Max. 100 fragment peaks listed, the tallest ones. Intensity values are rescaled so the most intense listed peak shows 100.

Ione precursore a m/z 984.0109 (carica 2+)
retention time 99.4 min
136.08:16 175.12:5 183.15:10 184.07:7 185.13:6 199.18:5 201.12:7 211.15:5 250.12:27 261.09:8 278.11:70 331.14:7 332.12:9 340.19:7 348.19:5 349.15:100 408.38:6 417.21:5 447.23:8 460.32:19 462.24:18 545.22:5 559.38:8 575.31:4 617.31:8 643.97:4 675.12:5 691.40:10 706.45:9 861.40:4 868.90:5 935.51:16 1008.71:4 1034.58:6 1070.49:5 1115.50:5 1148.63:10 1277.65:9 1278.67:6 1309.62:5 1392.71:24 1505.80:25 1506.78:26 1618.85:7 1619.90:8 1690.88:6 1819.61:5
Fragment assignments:
| m/z | ion |
|---|---|
| 460.32 | y4 |
| 559.38 | y5 |
| 706.45 | y6 |
| 935.51 | y8 |
| 1034.58 | y9 |
| 1148.63 | y10 |
| 1277.65 | y11 |
| 1392.71 | y12 |
| 1505.80 | y13 |
| 1618.85 | y14 |
| 278.11 | b2 |
| 349.15 | b3 |
| 462.24 | b4 |
| 575.31 | b5 |
| 261.09 | b2-NH3 |
| 331.14 | b3-H2O |
| 332.12 | b3-NH3 |
| 250.12 | a2 |
| 185.13 | internal AI |
| 201.12 | internal SL |
| 348.19 | internal YAI |
| 136.08 | imm(Y) |
Match: NYAILDENVNDFVSLLK, probability 99%
Mods: none
Calculated mass: 1966.0048 Da
Mass error: +1.3 ppm
Explained intensity: 71%
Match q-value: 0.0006
Taxon: Plasmodium falciparum
Neutral mass: 1966.007 Da

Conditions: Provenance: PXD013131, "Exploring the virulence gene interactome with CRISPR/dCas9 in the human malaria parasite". The sample was sourced from Plasmodium falciparum 3D7. Recorded for this sample: strain: 3D7. The protease here was trypsin. The instrument was Q Exactive HF-X, and the fragmentation method was HCD.